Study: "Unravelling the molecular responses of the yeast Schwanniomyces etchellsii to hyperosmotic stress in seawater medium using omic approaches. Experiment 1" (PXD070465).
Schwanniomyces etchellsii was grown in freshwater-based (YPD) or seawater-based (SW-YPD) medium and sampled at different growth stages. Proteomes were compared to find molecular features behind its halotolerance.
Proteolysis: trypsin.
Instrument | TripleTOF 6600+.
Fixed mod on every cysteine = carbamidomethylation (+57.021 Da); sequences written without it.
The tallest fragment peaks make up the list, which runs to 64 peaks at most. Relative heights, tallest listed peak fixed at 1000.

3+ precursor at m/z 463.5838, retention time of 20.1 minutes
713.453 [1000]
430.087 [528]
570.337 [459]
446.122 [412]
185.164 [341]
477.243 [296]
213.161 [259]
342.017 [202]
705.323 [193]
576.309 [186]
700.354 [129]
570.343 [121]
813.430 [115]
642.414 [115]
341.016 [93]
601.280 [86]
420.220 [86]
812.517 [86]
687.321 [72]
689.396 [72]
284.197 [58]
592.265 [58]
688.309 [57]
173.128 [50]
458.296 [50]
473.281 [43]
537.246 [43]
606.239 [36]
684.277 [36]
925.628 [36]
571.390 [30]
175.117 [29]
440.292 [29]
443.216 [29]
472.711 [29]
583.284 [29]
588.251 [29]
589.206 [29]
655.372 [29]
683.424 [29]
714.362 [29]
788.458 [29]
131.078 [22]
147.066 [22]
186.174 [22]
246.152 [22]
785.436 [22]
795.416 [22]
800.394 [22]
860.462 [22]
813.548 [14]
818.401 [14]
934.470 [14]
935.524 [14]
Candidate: SAVDEVVLVGGSTR (90%)
Elemental formula: C58H101N17O22; Mass error: -0.8 ppm; Share of listed intensity explained: 19%; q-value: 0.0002; Measured neutral mass: 1387.730 Da; Residues whose order the peaks leave open: S1-V6, G11-T13
Matched peaks:
713.453 [1000] ?
430.087 [528] ?
570.337 [459] ?
446.122 [412] ?
185.164 [341] ?
477.243 [296] y5
213.161 [259] ?
342.017 [202] ?
705.323 [193] ?
576.309 [186] y6
700.354 [129] b7
570.343 [121] ?
813.430 [115] b8
642.414 [115] ?
341.016 [93] ?
601.280 [86] b6
420.220 [86] y4
812.517 [86] ?
687.321 [72] ?
689.396 [72] y7
284.197 [58] ?
592.265 [58] ?
688.309 [57] ?
173.128 [50] ?
458.296 [50] ?
473.281 [43] ?
537.246 [43] ?
606.239 [36] ?
684.277 [36] ?
925.628 [36] ?
571.390 [30] ?
175.117 [29] y1
440.292 [29] ?
443.216 [29] ?
472.711 [29] ?
583.284 [29] b6-18
588.251 [29] ?
589.206 [29] ?
655.372 [29] ?
683.424 [29] ?
714.362 [29] ?
788.458 [29] y8
131.078 [22] ?
147.066 [22] ?
186.174 [22] ?
246.152 [22] ?
785.436 [22] a8
795.416 [22] b8-18
800.394 [22] ?
860.462 [22] ?
813.548 [14] ?
818.401 [14] ?
934.470 [14] ?
935.524 [14] ?